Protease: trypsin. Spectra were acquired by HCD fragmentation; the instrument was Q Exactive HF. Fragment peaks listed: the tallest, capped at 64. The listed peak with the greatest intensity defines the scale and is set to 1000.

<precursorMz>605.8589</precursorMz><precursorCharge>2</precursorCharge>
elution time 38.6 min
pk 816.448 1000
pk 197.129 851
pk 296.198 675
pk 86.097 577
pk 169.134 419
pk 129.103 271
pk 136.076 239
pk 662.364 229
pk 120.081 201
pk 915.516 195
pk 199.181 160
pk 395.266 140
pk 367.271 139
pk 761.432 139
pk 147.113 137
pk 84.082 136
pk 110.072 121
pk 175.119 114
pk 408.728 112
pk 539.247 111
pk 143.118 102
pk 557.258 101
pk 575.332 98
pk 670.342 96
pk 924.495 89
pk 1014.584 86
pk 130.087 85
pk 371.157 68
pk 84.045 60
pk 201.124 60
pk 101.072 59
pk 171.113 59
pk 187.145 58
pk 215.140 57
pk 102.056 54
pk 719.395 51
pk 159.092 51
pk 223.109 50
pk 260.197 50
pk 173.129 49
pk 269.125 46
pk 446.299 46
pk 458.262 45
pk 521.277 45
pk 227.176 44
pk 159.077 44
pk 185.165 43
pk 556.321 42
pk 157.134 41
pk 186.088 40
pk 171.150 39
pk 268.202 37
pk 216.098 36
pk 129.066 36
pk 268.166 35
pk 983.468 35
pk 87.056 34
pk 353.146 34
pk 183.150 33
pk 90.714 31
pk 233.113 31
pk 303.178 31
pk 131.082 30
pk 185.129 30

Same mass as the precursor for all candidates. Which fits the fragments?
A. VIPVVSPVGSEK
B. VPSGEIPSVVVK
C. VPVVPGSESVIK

Option C. The counts of b and y ions that match are 2 for A, 4 for B and 13 for C.

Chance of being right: 99%
Peak labels: y1 = 147.113, y2 = 260.197, y4 = 446.299, y7 = 719.395, y8 = 816.448, y8++ = 408.728, y9 = 915.516, y9++ = 458.262, y10 = 1014.584, y11++ = 556.321, b2 = 197.129, b3 = 296.198, b4 = 395.266, y1-H2O = 129.103, y1-NH3 = 130.087, a2 = 169.134, a3 = 268.202, a4 = 367.271, PGSE internal = 371.157, PGSESV internal = 557.258, imm E-H2O = 84.045, imm K-NH3 = 84.082, imm L/I = 86.097, imm E = 102.056